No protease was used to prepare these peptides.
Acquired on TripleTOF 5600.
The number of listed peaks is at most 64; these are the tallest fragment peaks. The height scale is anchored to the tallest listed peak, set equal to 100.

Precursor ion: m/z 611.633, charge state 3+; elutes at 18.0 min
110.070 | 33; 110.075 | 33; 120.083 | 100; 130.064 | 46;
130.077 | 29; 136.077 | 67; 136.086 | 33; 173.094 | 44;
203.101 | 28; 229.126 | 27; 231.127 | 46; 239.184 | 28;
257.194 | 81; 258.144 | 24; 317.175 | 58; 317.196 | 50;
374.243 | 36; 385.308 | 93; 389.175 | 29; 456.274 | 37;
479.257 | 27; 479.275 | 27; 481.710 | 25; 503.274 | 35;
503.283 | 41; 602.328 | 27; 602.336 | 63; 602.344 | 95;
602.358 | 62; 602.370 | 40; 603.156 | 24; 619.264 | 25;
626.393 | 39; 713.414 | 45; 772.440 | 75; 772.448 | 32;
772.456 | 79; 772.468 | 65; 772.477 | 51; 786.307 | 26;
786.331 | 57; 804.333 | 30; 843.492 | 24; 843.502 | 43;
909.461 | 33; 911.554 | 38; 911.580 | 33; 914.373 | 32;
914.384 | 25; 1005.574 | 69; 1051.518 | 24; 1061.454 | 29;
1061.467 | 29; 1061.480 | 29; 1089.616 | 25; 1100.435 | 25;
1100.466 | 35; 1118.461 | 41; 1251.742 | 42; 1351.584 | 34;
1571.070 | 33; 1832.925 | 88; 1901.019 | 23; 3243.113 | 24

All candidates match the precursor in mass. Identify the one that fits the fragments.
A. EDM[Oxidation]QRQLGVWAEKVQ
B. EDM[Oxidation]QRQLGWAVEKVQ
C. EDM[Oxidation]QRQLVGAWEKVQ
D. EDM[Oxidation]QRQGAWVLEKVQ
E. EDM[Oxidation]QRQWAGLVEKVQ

E, EDM[Oxidation]QRQWAGLVEKVQ. A count of matched b and y ions gives 3 for A, 4 for B, 3 for C, 4 for D and 8 for E.

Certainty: 0.99
What each peak is:
m/z 374.243: y3
m/z 503.283: y4
m/z 602.344: y5
m/z 772.456: y7
m/z 843.492: y8
m/z 804.333: b6
m/z 1061.454: b8
m/z 1118.461: b9
m/z 786.331: b6-H2O
m/z 1100.466: b9-H2O